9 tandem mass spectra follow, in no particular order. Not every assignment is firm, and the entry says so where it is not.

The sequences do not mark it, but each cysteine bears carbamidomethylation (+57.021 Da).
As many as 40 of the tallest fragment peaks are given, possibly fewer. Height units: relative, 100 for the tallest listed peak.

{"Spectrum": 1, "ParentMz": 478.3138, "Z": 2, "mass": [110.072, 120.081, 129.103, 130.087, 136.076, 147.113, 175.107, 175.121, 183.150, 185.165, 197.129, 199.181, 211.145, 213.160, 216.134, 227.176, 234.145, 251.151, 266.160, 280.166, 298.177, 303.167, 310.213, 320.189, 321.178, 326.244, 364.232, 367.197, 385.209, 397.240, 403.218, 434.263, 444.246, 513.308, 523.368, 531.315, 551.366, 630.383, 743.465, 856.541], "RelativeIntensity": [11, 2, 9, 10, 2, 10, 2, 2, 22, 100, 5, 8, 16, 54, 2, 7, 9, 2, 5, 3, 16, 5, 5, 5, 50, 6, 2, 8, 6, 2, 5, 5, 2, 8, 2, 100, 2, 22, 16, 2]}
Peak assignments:
147.113 y1+ +K
234.145 y2+ +S
321.178 y3+ +S
434.263 y4+ +I
531.315 y5+ +P
266.160 y5++
630.383 y6+ +V
743.465 y7+ +I
213.160 b2+ +VL
326.244 b3+ +I
129.103 y1-H2O+
130.087 y1-NH3+
216.134 y2-H2O+
303.167 y3-H2O+
513.308 y5-H2O+
185.165 a2+
183.150 internal PI-CO
197.129 internal VP
199.181 internal LI-CO
211.145 internal PI
227.176 internal LI
280.166 internal PIS-H2O
298.177 internal PIS
310.213 internal IVP
385.209 internal PISS
Candidates, best first: {"VLIVPISSK": "confident"}
Mods: none

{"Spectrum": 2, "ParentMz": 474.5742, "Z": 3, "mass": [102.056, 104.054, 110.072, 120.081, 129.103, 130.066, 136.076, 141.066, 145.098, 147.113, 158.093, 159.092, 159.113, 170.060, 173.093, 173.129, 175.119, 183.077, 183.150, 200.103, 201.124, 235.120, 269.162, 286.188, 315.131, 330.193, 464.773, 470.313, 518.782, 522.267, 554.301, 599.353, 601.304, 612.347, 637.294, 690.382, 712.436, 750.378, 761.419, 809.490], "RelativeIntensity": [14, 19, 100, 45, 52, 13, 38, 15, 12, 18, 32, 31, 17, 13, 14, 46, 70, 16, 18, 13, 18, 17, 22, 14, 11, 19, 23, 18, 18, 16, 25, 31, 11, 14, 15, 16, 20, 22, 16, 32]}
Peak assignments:
175.119 y1+ +R
601.304 y5+
201.124 b2+ +LS
158.093 y1-NH3+
173.129 a2+
102.056 imm E
110.072 imm H
136.076 imm Y
Candidates, best first: {"LSIGEYGTSTTHR": "possible", "NAEASFQETIRR": "unlikely"}
More than one peptide fits the precursor and some of the fragments.

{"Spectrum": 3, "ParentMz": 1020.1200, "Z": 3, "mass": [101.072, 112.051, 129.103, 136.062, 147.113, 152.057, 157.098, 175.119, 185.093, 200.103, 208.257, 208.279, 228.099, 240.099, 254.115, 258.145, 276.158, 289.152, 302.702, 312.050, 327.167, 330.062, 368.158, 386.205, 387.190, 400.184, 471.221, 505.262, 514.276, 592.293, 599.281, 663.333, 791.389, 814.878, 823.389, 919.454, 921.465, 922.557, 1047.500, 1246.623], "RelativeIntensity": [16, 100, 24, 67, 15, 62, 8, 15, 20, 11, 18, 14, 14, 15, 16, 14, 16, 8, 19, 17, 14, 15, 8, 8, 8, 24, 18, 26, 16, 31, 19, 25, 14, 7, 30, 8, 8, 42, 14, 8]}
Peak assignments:
147.113 y1+ +K
276.158 y2+ +E
505.262 y4+ +TQ
592.293 y5+ +S
663.333 y6+ +A
791.389 y7+ +Q
919.454 y8+ +Q
1047.500 y9+ +Q
1246.623 y11+ +AQ
823.389 y15++
129.103 y1-H2O+
258.145 y2-H2O+
386.205 y3-H2O+
387.190 y3-NH3+
814.878 y15-NH3++
228.099 b3-H3PO4+
327.167 b4-H3PO4+
599.281 b7-H3PO4+
400.184 internal PSSQ
471.221 internal PSSQA
101.072 imm Q
Candidates, best first: {"ASS(+79.97)VASNCSVEQIPSSQAQQQQASTQEK": "unlikely", "ASSVAS(+79.97)NCSVEQIPSSQAQQQQASTQEK": "unlikely", "AS(+79.97)SVASNCSVEQIPSSQAQQQQASTQEK": "unlikely", "ASSVASNCS(+79.97)VEQIPSSQAQQQQASTQEK": "unlikely"}
Localization is not certain.

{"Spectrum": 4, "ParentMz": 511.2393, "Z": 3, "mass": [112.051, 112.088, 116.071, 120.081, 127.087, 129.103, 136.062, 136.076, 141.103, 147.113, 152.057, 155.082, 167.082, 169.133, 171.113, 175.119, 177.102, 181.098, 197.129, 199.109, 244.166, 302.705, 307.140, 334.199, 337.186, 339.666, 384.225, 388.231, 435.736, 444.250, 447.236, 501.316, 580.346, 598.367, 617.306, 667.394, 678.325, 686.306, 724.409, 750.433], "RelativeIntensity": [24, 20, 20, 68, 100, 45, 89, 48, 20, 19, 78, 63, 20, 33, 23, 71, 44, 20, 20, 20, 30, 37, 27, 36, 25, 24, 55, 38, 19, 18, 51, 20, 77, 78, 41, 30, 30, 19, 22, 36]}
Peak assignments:
147.113 y1+ +K
244.166 y2+ +P
678.325 y6+
339.666 y6++
686.306 b7+
129.103 y1-H2O+
384.225 y4-H3PO4+
580.346 y6-H3PO4+
Candidates, best first: {"LAEEEGGPAPVAS(+79.97)PK": "probable"}
Mods: phosphorylation on S13

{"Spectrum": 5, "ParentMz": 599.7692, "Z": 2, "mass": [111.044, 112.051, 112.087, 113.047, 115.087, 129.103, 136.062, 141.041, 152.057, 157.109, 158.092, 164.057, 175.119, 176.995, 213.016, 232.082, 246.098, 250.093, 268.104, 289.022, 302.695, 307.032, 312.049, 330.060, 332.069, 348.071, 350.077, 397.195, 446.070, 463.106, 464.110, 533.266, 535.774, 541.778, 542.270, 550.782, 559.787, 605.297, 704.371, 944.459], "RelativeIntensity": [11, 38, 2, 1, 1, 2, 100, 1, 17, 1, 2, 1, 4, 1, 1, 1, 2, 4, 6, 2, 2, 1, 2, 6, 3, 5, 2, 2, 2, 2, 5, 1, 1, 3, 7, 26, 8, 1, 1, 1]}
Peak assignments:
175.119 y1+ +R
605.297 y6+
704.371 y7+ +V
157.109 y1-H2O+
158.092 y1-NH3+
944.459 y10-H3PO4+
397.195 b4-H3PO4+
550.782 parent-H3PO4++
112.087 imm R-NH3
Candidates, best first: {"RGNS(+79.97)VASNASR": "probable"}
Mods: phosphorylation on S4

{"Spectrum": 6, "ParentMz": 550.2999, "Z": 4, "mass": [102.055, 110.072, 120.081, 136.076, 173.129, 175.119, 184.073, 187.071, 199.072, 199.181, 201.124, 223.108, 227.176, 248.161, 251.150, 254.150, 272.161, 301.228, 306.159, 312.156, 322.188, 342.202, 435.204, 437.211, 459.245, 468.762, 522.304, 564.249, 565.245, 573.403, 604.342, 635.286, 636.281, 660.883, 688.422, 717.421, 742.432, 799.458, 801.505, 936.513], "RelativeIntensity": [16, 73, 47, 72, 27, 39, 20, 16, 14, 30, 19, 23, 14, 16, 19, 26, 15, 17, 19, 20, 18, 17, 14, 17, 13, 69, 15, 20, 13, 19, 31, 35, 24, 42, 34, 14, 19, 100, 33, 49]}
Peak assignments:
175.119 y1+ +R
322.188 y2+ +F
459.245 y3+ +H
742.432 y6+ +GIL
799.458 y7+ +G
936.513 y8+ +H
468.762 y8++
604.342 y11++ +SAL
660.883 y12++ +I
717.421 y13++ +I
199.072 b2-H2O+
312.156 b3-H2O+
102.055 a1+
173.129 internal SL-CO
199.181 internal II-CO
201.124 internal SL
227.176 internal II
251.150 internal LH
254.150 internal SLA-H2O
272.161 internal SLA
110.072 imm H
120.081 imm F
136.076 imm Y
Candidates, best first: {"ESLANSYIISALHGGILHFR": "probable"}
Mods: none

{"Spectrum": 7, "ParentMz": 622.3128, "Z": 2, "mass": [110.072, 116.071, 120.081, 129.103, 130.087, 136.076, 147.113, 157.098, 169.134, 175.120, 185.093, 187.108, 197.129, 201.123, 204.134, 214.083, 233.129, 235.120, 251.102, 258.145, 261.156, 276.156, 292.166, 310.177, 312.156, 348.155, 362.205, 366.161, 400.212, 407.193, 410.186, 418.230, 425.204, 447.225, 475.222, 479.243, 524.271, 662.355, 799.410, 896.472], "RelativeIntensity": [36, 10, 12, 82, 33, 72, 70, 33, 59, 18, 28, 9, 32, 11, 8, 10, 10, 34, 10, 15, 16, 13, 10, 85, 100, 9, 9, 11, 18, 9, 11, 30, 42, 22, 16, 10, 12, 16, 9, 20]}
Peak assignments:
147.113 y1+ +K
418.230 y4+ +PSS
662.355 y6+ +ML
799.410 y7+ +H
400.212 y7++
896.472 y8+ +P
185.093 b2+ +SP
348.155 b3+ +Y
129.103 y1-H2O+
130.087 y1-NH3+
157.098 a2+
366.161 internal PHM
479.243 internal PHML
110.072 imm H
136.076 imm Y
Candidates, best first: {"SPYPHMLPSSK": "confident"}
Mods: none

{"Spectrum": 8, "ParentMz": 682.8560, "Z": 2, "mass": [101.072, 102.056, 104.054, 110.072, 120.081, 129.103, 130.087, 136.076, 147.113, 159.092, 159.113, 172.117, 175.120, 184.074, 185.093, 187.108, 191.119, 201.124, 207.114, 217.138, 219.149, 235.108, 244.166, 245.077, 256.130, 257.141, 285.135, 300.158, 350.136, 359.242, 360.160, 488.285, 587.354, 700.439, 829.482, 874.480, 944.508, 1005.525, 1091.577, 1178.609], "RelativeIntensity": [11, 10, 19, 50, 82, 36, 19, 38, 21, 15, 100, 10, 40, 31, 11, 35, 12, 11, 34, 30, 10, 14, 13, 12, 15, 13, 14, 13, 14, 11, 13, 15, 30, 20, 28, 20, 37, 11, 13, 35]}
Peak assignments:
175.120 y1+ +R
359.242 y3+ +IA
488.285 y4+ +E
587.354 y5+ +V
700.439 y6+ +I
829.482 y7+ +E
944.508 y8+ +D
1091.577 y9+ +F
1178.609 y10+ +S
187.108 b2+ +SV
256.130 b3-H2O+
159.113 a2+
207.114 internal SF-CO
235.108 internal SF
245.077 internal DE
350.136 internal SFD
102.056 imm E
120.081 imm F
Candidates, best first: {"SVSFDEIVEIAR": "confident"}
Mods: none

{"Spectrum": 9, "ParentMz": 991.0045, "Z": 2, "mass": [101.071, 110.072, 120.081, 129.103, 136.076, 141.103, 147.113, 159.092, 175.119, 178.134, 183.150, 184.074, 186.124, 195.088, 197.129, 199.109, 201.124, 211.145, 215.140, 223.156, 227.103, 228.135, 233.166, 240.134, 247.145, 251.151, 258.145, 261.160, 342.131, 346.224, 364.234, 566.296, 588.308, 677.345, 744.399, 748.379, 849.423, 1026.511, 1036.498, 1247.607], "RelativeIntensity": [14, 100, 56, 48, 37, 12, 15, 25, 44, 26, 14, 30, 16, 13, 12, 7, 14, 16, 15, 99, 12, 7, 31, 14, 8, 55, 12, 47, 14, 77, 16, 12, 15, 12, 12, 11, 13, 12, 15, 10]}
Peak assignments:
175.119 y1+ +R
1026.511 y8+
251.151 b2+ +HI
364.234 b3+ +L
346.224 b3-H2O+
223.156 a2+
228.135 internal QV
233.166 internal IF-CO
261.160 internal IF
101.071 imm Q
110.072 imm H
120.081 imm F
136.076 imm Y
159.092 imm W
Candidates, best first: {"HILWNAGYFGCIFQVR": "probable"}
Mods: only the fixed ones

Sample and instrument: Organism of origin: Neurospora crassa. Protein digestion was performed with trypsin. Data were collected on Q Exactive.